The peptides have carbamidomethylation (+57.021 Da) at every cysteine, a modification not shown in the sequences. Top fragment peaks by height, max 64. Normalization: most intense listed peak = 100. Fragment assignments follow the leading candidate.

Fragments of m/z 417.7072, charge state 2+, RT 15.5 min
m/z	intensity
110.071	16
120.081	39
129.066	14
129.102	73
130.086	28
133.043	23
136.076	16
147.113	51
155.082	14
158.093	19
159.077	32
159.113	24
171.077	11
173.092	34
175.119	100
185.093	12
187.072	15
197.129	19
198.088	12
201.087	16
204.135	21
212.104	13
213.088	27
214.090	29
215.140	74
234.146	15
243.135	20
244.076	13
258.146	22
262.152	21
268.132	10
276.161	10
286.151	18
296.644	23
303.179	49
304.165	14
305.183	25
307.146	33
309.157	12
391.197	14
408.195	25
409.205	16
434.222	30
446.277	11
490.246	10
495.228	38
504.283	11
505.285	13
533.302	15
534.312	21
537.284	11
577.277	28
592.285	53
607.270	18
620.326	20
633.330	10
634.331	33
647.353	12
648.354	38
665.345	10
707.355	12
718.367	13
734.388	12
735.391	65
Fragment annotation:
147.113 y1 +K
307.146 y2 +C
408.195 y3 +T
495.228 y4 +S
592.285 y5 +P
296.644 y5^2
243.135 b2 +LE
129.102 y1-H2O
130.086 y1-NH3
409.205 b4-H2O
215.140 a2
133.043 Imm-C(cam)
Top candidate: LEPSTCK
Estimated probability: 98%
Modifications: only the fixed ones | Elemental formula: C34H59N9O13S | Calculated monoisotopic mass: 833.3953 Da | Precursor mass error: +5.4 ppm | Explained intensity: 29% | Bond coverage: 5 of 6 | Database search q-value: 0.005 | From protein: Ribosomal biogenesis protein LAS1L (LAS1L, Q9Y4W2) | Location: 685-691 | Precursor neutral mass: 833.400 Da

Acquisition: Sample origin: Homo sapiens. The sample: strain: HEK293T; material: cells; genotype: overexpression of Flag-tagged Amuc_2172; treatment: bait: Flag-Amuc_2172; extract: anti-Flag immunoprecipitation. Digestion: trypsin. Fragmentation by HCD; spectra measured on Orbitrap Fusion Lumos.